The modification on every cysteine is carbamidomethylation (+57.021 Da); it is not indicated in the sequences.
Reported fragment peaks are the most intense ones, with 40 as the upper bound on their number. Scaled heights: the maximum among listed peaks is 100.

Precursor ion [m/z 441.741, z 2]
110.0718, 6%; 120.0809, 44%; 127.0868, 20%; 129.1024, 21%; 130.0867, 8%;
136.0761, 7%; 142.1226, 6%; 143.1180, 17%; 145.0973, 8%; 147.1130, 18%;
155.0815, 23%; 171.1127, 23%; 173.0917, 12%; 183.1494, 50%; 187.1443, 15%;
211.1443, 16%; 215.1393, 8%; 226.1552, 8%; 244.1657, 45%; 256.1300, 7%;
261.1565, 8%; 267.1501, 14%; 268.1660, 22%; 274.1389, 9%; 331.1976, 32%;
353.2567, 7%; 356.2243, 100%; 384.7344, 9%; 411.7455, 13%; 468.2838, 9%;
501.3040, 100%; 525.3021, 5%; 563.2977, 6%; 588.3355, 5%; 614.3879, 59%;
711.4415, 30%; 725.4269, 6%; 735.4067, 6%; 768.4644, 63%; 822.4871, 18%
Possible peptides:
1. FFVIDNK (good)
Modifications: none; Calculated mass: 881.4647 Da; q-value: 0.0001; Measured neutral mass: 881.467 Da
Matched peaks: 147.1130: y1+ | 261.1565: y2+ | 588.3355: y5+ | 735.4067: y6+ | 129.1024: y1-H2O+ | 130.0867: y1-NH3+ | 267.1501: a2+ | 120.0809: imm. F

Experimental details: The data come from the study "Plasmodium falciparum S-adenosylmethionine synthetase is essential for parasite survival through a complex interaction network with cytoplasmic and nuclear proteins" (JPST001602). Sample details: organism: Plasmodium falciparum; strain: NF54; extract: streptavidin pull-down of biotinylated proteins; method: nanoLC-MS/MS Orbitrap Exploris 480 DDA positive mode. Protease used: trypsin. Fragmentation mode: HCD.